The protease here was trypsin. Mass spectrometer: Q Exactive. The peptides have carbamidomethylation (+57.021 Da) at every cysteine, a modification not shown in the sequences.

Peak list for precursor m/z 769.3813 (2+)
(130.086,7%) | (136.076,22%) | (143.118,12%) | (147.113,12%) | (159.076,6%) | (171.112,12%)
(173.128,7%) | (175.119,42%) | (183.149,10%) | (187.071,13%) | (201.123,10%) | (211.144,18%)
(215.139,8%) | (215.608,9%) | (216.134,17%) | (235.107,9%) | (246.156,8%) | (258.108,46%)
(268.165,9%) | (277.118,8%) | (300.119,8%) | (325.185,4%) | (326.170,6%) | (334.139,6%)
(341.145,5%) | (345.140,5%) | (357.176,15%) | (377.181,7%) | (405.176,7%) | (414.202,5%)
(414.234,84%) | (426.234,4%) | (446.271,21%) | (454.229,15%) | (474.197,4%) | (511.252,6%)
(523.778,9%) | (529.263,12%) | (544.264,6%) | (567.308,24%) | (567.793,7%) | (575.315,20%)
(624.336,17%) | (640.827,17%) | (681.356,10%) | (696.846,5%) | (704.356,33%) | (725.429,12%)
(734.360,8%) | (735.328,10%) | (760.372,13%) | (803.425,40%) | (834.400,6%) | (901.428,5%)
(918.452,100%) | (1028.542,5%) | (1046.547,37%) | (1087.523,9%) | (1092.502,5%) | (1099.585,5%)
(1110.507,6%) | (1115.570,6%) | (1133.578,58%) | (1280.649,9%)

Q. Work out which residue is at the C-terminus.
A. Residue: arginine (R).

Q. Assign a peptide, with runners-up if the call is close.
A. AGEFSKN(deam)VEESLAR [0.99]

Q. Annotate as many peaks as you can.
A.
m/z 159.076: int(GE-CO)
m/z 173.128: int(SL-CO)
m/z 175.119: y1+
m/z 187.071: int(GE)
m/z 201.123: int(SL)
m/z 216.134: int(SK)
m/z 235.107: int(FS)
m/z 246.156: y2+
m/z 258.108: b3+
m/z 277.118: int(EF)
m/z 334.139: int(GEF)
m/z 377.181: a4+
m/z 405.176: b4+
m/z 446.271: y4+
m/z 474.197: b5-H2O+
m/z 523.778: y9++
m/z 575.315: y5+
m/z 640.827: y11++
m/z 704.356: y6+
m/z 735.328: b7+
m/z 760.372: precursor-H2O++
m/z 803.425: y7+
m/z 834.400: b8+
m/z 901.428: y8-NH3+
m/z 918.452: y8+
m/z 1028.542: y9-H2O+
m/z 1046.547: y9+
m/z 1115.570: y10-H2O+
m/z 1133.578: y10+
m/z 1280.649: y11+

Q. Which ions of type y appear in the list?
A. y1, y2, y4, y5, y6, y7, y8, y9, y10 and y11.

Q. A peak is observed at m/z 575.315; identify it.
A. m/z 575.315 is labelled y5+, which refers to the last 5 residues (ESLAR), charge 1+.